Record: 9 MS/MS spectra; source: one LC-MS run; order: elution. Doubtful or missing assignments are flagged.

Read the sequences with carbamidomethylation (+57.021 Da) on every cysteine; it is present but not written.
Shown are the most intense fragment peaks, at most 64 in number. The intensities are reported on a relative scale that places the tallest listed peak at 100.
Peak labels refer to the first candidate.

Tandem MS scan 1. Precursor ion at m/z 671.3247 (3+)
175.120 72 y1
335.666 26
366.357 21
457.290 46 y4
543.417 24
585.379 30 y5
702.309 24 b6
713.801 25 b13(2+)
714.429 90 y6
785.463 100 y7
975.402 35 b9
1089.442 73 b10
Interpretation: TRGEEEGSENHAEKPGKR picked at isotope +1
Confidence in the match: 90%

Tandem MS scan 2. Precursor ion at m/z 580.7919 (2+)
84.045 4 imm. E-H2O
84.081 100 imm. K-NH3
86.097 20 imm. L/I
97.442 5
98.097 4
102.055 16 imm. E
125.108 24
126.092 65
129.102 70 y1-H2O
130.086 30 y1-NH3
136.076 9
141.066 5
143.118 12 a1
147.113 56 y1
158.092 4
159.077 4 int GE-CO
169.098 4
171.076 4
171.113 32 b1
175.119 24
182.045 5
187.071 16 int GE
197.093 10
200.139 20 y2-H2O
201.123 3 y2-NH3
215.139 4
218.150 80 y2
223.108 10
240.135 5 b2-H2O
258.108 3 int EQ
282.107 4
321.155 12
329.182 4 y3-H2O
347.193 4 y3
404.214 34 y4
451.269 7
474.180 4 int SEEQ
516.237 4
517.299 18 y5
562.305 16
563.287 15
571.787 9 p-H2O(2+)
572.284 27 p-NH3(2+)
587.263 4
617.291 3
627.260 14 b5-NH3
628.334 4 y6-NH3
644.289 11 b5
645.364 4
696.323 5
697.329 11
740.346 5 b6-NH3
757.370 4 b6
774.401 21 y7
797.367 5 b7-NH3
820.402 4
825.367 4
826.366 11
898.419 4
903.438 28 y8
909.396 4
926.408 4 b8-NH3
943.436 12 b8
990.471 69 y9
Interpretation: (ac)-KSEEQIGEAK
Confidence in the match: 90%

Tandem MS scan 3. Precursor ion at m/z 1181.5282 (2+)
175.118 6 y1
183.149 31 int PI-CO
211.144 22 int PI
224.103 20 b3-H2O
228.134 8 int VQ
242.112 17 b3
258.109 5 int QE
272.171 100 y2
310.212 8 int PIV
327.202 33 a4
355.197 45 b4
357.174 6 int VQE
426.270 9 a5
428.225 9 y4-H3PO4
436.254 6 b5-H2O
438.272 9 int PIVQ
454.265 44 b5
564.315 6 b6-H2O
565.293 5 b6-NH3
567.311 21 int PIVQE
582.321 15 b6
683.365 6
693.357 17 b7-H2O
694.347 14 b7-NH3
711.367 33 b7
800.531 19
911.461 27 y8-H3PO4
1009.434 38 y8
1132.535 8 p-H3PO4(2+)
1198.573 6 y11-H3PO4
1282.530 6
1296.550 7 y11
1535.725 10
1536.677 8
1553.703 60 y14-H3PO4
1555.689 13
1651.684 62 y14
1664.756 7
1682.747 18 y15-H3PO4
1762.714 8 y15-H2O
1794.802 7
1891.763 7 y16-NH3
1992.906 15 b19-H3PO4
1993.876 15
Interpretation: GSPIVQEPEEASEPKEESS(ph)PR
Confidence in the match: 95%

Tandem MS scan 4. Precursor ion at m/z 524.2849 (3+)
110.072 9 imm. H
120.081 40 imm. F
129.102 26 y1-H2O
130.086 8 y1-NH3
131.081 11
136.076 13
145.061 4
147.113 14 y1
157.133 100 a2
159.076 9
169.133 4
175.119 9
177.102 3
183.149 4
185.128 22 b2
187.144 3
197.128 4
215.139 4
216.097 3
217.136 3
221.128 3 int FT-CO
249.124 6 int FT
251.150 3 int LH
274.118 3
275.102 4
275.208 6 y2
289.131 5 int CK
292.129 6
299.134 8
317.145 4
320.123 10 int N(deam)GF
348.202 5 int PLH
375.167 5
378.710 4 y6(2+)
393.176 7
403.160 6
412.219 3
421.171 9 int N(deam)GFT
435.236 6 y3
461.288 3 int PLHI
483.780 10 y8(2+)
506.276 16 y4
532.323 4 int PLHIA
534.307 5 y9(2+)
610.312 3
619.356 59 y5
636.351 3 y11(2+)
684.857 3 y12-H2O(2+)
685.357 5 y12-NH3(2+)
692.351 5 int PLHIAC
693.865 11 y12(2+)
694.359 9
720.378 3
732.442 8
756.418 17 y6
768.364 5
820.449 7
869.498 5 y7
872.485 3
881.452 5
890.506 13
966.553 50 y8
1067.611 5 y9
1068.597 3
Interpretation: ALN(deam)GFTPLHIACKK
Confidence in the match: 99%

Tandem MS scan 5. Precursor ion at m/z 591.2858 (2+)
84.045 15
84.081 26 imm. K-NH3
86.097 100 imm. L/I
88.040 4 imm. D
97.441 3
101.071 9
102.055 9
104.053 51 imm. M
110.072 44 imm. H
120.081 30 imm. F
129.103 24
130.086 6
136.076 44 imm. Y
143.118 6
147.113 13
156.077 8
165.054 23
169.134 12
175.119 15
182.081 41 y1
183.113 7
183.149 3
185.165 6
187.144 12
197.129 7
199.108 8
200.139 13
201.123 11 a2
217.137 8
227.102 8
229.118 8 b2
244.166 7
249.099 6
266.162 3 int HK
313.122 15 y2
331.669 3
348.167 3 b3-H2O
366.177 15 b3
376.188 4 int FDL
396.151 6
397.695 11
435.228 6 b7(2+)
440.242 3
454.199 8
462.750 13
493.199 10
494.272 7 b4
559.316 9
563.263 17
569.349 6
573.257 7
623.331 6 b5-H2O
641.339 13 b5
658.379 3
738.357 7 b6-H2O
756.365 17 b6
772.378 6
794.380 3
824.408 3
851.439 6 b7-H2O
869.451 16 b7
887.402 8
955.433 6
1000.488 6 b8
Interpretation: LDHKFDLMY
Confidence in the match: 99%

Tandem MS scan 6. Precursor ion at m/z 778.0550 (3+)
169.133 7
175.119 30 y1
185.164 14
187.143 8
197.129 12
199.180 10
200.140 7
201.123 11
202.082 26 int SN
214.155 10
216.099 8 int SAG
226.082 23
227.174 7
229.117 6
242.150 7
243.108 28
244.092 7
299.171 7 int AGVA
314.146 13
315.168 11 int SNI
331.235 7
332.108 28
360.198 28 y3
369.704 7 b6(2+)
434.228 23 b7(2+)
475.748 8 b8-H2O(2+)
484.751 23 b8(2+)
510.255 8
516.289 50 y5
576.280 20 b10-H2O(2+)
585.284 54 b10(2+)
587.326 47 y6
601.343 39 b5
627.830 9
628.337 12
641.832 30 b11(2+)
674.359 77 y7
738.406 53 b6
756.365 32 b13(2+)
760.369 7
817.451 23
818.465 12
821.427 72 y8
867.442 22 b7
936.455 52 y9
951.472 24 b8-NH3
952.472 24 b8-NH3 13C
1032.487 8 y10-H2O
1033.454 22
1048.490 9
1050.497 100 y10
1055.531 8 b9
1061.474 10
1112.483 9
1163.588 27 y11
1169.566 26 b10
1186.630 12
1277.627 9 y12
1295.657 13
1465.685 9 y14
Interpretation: (+26)-RLTGFHETSNINDFSAGVANR
Confidence in the match: 85%
Alternatives: anything else [15%]

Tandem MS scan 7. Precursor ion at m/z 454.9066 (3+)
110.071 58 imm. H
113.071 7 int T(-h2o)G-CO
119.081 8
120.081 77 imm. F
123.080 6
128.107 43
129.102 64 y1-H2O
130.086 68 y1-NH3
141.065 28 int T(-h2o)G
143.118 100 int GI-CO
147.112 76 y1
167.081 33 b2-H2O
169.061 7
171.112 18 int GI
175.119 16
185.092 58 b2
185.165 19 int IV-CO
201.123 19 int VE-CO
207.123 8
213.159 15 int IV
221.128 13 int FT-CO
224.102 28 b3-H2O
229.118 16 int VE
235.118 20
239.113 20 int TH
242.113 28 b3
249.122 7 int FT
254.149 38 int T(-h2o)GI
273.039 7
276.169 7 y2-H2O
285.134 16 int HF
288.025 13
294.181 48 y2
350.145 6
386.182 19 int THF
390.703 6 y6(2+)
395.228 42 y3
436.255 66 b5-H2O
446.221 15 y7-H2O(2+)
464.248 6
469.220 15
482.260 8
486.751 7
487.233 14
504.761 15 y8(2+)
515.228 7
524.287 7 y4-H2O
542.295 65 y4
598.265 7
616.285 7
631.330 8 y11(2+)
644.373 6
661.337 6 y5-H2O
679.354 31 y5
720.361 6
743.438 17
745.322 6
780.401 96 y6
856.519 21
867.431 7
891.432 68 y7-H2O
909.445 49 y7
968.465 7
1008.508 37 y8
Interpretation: TT(-h2o)GIVETHFTFK
Confidence in the match: 70%
Alternatives: T(-h2o)TGIVETHFTFK [20%]

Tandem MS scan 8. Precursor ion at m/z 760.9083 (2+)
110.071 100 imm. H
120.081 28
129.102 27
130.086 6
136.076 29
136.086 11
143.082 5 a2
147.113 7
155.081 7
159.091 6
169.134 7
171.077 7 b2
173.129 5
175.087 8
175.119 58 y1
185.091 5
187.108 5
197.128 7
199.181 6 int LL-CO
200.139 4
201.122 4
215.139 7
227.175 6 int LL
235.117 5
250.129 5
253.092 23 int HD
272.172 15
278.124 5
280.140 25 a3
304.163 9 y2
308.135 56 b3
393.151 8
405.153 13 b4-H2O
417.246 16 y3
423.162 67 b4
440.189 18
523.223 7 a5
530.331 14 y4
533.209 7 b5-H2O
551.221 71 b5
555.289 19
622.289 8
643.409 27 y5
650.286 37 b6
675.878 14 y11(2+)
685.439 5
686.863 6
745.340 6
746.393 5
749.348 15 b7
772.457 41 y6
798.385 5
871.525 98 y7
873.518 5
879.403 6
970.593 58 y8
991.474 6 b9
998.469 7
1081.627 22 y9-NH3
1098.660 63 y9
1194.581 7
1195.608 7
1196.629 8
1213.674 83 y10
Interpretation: (+26)-SGHDQVVELLLER
Confidence in the match: 90%

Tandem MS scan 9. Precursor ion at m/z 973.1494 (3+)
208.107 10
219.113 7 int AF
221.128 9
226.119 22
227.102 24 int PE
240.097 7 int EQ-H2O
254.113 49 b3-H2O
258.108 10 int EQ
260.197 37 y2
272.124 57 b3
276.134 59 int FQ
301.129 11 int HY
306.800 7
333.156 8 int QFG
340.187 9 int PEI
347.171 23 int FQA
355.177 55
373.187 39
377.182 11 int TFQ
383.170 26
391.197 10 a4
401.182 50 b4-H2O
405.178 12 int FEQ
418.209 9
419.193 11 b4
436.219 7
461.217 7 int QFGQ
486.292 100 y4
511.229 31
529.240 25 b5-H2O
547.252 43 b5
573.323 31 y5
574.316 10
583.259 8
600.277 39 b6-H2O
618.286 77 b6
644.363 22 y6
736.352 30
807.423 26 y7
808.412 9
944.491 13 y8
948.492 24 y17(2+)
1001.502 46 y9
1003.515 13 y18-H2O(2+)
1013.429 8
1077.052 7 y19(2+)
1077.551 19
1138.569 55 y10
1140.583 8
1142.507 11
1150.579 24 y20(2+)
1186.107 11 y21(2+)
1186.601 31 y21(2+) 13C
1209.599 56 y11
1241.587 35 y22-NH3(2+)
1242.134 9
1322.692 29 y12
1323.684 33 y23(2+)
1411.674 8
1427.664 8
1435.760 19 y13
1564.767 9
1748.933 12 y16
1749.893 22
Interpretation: (ac)-AGTFQAFEQFGQQLLAHGHYASPEIK
Confidence in the match: 90%

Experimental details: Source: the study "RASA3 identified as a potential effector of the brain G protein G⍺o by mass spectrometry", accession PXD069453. The sample was sourced from Mus musculus. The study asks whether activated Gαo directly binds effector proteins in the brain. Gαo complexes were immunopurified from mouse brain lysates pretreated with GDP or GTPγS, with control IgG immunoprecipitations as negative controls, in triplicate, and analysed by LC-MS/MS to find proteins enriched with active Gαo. Conditions of this sample: material: whole brain lysate immunoprecipitate; treatment: anti-Gαo IP, GDP; dose: 100 µM nucleotide; extract: gel plug in-gel tryptic digest. The protease used was trypsin. MS/MS acquired on Q Exactive Plus.